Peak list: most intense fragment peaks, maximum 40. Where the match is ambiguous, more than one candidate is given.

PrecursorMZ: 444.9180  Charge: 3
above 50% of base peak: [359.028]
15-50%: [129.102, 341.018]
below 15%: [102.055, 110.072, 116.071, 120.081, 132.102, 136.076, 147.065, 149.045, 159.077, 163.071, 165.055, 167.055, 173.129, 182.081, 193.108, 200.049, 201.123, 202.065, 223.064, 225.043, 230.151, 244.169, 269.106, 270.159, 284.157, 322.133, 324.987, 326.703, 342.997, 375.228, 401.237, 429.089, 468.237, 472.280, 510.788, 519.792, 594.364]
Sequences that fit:
* HMAKVLTKEIY, 90%
PTMs: none | Elemental formula: C61H101N15O16S | Error: +3.8 ppm | Share of listed intensity explained: 12% | From protein: creatine kinase (C7ASM1) | Order not fixed by the main ion series: H1-M2, A3-K4, L6-E9
Annotation: 102.055 Imm-E; 110.072 Imm-H; 136.076 Imm-Y; 182.081 y1; 269.106 b2; 284.157 b5++; 322.133 b3-H2O; 468.237 b4; 510.788 b9-H2O++; 519.792 b9++

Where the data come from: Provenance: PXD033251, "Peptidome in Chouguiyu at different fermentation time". Sample origin: Siniperca chuatsi. The study profiles the peptidome of Chouguiyu, a traditional fermented mandarin fish, after 0, 4 and 8 days of fermentation, with three samples per time point. It aims to identify ACE inhibitory peptides, their precursor proteins, and the microbes whose proteases may form them. Sample conditions: material: fermented fish (Chouguiyu); treatment: spontaneous fermentation; time: 8 days fermentation; extract: peptide extract (0.01 M HCl, ethanol deproteinised). These are peptides measured without any protease digest. Note that the data were acquired on Q Exactive HF with HCD fragmentation.